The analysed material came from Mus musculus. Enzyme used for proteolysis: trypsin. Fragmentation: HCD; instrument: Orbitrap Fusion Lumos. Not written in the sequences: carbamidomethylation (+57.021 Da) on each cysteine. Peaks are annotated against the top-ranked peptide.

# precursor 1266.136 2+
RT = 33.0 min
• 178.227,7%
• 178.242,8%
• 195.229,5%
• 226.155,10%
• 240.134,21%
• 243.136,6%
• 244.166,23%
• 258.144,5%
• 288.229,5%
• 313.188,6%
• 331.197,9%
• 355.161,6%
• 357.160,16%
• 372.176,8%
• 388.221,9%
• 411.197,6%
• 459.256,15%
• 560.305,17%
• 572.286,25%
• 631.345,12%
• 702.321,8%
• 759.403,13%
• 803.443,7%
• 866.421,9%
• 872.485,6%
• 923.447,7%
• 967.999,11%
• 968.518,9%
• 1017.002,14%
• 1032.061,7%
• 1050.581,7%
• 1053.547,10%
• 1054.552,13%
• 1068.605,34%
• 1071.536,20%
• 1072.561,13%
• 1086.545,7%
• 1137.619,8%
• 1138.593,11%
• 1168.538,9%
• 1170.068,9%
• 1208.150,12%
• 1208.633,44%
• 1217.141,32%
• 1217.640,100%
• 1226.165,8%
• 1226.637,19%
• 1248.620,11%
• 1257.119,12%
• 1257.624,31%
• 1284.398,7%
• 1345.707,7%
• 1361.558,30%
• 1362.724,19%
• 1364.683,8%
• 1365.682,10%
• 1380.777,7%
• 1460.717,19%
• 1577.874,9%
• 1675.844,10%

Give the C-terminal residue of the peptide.
K = lysine.

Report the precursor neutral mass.
Result 2530.257 Da; calc: (m/z − 1.00728) × 2.

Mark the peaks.
244.166 [y2 +PK]; 331.197 [y3 +S]; 388.221 [y4 +G]; 459.256 [y5 +A]; 560.305 [y6 +T]; 631.345 [y7 +A]; 759.403 [y8 +Q]; 872.485 [y9 +I]; 1068.605 [y11 +PV]; 1460.717 [y14 +PQS[Phospho]]; 1675.844 [y16 +SK]; 243.136 [b2 +EL]; 372.176 [b3 +E]; 226.155 [y2-H2O]; 313.188 [y3-H2O]; 1137.619 [y12-H3PO4]; 1362.724 [y14-H3PO4]; 1577.874 [y16-H3PO4]; 1053.547 [b9-H2O]; 1365.682 [b12-H3PO4]; 1217.141 [parent-H3PO4 2+]; 1257.119 [parent-H2O 2+]; 1257.624 [parent-NH3 2+]; 240.134 [internal EK-H2O]; 258.144 [internal EK]; 357.160 [internal PMQ]; 572.286 [internal PMQSK]; 702.321 [internal PQS[Phospho]PVI]; 1054.552 [b9-H2O isotope]

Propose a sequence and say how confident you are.
ELEKPMQSKPQS[Phospho]PVIQATAGSPK, probability 0.99